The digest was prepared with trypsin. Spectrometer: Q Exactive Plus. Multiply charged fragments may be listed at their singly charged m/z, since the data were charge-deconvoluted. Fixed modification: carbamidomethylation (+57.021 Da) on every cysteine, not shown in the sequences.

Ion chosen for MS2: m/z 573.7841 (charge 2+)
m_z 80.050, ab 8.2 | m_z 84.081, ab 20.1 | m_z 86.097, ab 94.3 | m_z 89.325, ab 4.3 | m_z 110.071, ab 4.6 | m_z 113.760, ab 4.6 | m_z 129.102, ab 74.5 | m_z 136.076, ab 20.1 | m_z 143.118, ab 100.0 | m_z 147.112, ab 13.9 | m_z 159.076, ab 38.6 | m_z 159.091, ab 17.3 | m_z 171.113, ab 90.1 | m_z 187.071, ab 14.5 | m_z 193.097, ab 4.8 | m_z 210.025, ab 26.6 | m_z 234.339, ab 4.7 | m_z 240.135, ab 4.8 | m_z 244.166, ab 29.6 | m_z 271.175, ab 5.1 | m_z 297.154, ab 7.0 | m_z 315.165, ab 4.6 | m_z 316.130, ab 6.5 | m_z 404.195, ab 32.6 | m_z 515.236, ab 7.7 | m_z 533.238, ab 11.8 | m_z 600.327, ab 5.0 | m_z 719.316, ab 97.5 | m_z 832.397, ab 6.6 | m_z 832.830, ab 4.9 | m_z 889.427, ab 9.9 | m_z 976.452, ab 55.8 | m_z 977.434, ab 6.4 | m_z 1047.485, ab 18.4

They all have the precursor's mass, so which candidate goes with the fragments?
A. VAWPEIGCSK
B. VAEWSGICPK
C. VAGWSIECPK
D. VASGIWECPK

Best fit: D

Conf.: 99%
Annotation:
imm K-NH3 84.081
imm L/I 86.097
y1-H2O 129.102
a2 143.118
y1 147.112
internal AS 159.076
imm W 159.091
b2 171.113
b3-H2O 240.135
y2 244.166
b4-H2O 297.154
b4 315.165
internal WE 316.130
y3 404.195
y4 533.238
y5 719.316
y6 832.397
y7 889.427
y8 976.452
y9 1047.485